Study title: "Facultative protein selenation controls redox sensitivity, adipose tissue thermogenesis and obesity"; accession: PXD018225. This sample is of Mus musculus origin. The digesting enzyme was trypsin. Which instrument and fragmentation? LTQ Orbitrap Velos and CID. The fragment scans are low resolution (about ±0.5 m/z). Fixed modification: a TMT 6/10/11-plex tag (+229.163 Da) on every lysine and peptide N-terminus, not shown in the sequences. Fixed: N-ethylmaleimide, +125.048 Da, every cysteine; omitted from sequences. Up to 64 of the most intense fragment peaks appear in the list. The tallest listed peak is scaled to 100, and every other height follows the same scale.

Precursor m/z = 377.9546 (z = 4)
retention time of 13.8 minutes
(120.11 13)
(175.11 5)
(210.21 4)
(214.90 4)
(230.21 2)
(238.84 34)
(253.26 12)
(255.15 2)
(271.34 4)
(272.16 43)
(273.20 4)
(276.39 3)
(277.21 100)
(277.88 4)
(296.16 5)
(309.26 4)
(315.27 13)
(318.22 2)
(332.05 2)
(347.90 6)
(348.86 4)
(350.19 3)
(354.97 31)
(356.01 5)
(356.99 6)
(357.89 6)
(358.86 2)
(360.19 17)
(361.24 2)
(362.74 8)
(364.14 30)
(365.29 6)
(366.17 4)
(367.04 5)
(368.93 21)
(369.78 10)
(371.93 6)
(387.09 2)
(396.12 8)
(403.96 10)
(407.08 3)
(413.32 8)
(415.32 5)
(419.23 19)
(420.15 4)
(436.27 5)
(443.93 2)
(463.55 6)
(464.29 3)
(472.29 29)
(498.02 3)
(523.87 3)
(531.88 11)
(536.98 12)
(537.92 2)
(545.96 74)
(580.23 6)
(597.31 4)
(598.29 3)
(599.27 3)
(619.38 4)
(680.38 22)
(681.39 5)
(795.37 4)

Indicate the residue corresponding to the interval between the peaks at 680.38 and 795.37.
The observed gap, 114.99, agrees with the residue mass of aspartate (D), 115.03.

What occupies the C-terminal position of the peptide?
That is arginine (R).

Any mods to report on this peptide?
No, nothing to report.

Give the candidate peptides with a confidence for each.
{"RRGDDGGFFPR": 0.99}

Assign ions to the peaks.
175.11: y1 +R
272.16: y2 +P
419.23: y3 +F
680.38: y6 +GGF
795.37: y7 +D
277.21: b5^3
472.29: b7^2 +GG
315.27: b7^3
545.96: b8^2 +F
364.14: b8^3
536.98: b8-H2O^2
120.11: imm(F)
420.15: y3 M+1
681.39: y6 M+1

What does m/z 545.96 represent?
The ion b8^2 accounts for m/z 545.96: the first 8 residues (RRGDDGGF), charge 2+.

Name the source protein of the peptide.
Transmembrane 9 superfamily member 1 (Tm9sf1, Q9DBU0), residues 220 to 230.

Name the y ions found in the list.
y1, y2, y3, y6 and y7.